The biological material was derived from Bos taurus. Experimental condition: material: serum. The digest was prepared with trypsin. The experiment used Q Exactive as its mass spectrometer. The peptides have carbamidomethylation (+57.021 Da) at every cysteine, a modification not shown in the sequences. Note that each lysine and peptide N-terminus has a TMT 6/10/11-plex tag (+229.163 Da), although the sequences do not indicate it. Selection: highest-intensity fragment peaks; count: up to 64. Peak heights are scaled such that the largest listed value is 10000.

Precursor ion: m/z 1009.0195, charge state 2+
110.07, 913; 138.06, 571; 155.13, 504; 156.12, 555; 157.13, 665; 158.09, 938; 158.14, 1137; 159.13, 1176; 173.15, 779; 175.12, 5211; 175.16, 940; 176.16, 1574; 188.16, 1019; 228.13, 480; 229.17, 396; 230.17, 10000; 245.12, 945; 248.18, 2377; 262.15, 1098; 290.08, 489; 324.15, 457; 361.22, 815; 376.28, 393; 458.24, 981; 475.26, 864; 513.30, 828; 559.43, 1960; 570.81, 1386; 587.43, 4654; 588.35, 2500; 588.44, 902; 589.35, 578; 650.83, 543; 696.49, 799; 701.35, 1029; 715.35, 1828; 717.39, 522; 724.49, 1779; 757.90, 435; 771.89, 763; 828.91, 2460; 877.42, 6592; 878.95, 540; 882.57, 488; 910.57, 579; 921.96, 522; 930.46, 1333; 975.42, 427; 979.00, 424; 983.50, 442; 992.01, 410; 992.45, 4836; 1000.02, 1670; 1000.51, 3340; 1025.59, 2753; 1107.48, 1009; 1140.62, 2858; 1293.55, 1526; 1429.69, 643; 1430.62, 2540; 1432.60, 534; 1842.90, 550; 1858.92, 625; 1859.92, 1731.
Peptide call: KHWDDCELNVSR, secure
Mods: only the fixed ones; Monoisotopic mass: 2016.0253 Da; Mass error: -0.4 ppm; Share of listed intensity explained: 72%; Bonds covered: 11 of 11; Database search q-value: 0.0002
Annotated peaks:
y1	175.12
y2	262.15
y3	361.22
y4	475.26
y6	717.39
y7	877.42
y8	992.45
y9	1107.48
y10	1293.55
y11	1430.62
b1	587.43
b2	724.49
b3	910.57
b4	1025.59
b5	1140.62
b6^2	650.83
b7	1429.69
b7^2	715.35
b8^2	771.89
b9^2	828.91
b11^2	921.96
y1-NH3	158.09
y2-NH3	245.12
y4-NH3	458.24
y8-NH3	975.42
a1	559.43
a2	696.49
a3	882.57
prec-H2O^2	1000.02
prec-NH3^2	1000.51
int. LN	228.13
int. CE	290.08
int. HW	324.15
Imm-H	110.07
tag ion	230.17